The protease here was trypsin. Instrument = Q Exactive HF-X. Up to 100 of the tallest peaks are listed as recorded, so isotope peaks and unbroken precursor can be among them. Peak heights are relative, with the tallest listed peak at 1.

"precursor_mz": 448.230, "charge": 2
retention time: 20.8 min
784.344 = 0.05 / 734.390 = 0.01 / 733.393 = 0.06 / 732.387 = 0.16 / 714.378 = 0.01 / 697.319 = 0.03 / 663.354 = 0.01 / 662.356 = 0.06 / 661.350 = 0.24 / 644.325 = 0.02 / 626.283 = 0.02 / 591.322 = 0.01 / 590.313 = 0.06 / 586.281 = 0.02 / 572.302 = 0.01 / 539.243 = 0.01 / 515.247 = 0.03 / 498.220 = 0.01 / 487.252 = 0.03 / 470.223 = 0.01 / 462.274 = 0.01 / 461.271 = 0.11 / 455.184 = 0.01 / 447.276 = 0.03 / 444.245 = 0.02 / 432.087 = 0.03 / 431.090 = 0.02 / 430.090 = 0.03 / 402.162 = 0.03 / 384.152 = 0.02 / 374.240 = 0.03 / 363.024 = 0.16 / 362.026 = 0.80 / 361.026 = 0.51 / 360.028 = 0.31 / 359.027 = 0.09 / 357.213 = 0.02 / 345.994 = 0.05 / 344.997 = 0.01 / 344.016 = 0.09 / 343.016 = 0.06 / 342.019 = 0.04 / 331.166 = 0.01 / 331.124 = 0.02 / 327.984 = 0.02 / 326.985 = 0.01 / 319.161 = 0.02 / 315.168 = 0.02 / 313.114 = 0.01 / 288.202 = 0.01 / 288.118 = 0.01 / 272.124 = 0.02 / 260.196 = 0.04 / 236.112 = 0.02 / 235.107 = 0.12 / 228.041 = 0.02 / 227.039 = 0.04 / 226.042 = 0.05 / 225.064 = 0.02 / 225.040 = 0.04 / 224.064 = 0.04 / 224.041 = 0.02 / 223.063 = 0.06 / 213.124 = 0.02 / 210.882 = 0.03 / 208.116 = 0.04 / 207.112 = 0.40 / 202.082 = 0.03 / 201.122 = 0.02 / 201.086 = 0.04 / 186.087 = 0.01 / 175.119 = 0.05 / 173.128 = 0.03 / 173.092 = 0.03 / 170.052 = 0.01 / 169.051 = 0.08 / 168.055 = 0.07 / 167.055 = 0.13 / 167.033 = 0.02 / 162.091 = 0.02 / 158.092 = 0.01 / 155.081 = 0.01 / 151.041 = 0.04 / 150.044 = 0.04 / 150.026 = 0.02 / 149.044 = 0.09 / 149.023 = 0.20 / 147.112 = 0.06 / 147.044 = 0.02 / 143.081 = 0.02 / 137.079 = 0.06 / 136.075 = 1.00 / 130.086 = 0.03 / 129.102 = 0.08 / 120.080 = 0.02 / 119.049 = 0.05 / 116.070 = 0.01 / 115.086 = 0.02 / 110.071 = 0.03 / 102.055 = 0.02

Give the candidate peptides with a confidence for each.
* YAAESNLK: 0.99

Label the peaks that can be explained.
147.112,y1
260.196,y2
374.240,y3
461.271,y4
590.313,y5
661.350,y6
732.387,y7
235.107,b2
129.102,y1-H2O
130.086,y1-NH3
357.213,y3-NH3
444.245,y4-NH3
572.302,y5-H2O
644.325,y6-NH3
714.378,y7-H2O
207.112,a2
272.124,internal-AAE
288.118,internal-AES
313.114,internal-ESN-H2O
315.168,internal-SNL
331.124,internal-ESN
402.162,internal-AESN
102.055,immonium E
136.075,immonium Y
137.079,immonium Y isotope
208.116,a2 isotope
236.112,b2 isotope
462.274,y4 isotope
591.322,y5 isotope
662.356,y6 isotope
663.354,y6 2nd isotope
733.393,y7 isotope
734.390,y7 2nd isotope

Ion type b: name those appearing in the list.
b2.

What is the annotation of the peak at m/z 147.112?
The peak at m/z 147.112 is y1: the last residue (K), charge 1+.